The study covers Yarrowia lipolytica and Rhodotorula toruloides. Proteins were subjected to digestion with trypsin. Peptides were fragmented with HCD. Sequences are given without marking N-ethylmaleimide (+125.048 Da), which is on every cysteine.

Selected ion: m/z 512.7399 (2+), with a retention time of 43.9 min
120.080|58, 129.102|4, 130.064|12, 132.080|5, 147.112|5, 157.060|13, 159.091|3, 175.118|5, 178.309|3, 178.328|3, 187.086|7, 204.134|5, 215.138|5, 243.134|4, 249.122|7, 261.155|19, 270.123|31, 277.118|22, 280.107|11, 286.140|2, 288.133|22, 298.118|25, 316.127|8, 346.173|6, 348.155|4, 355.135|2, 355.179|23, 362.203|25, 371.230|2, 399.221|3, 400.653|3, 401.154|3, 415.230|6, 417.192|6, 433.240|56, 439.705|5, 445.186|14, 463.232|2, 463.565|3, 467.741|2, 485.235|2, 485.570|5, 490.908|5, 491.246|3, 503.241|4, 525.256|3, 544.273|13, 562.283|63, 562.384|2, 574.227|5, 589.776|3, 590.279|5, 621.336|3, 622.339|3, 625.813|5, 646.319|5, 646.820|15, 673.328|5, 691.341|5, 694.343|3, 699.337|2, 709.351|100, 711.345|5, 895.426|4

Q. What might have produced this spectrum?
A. EWFEATGGK
Assignment confidence: confident
Runners-up: none

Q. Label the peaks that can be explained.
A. y1 147.11 | y2 204.13 | y3 261.16 | y4 362.20 | y5 433.24 | y6 562.28 | y7 709.35 | y7++ 355.18 | y8 895.43 | b2 316.13 | y1-H2O 129.10 | y5-H2O 415.23 | y6-H2O 544.27 | y7-H2O 691.34 | y7-H2O++ 346.17 | y8-NH3++ 439.71 | b2-H2O 298.12 | b3-H2O 445.19 | b4-H2O 574.23 | a2 288.13 | int FE-CO 249.12 | int FE 277.12 | int FEA 348.16 | imm. F 120.08 | imm. W 159.09

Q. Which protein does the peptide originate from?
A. Signal recognition particle subunit SRP68 (FGENESH: predicted gene_6.246, A0A0K3CEU5, Rhodotorula toruloides), residues 557 to 565 (other genes whose proteins hold it: 1).

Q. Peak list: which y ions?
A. y1, y2, y3, y4, y5, y6, y7 and y8.

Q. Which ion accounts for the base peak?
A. The signal at m/z 709.351 corresponds to y7, namely the last 7 residues (FEATGGK), charge 1+.

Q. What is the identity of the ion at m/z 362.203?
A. The ion y4 accounts for m/z 362.203: the last 4 residues (TGGK), charge 1+.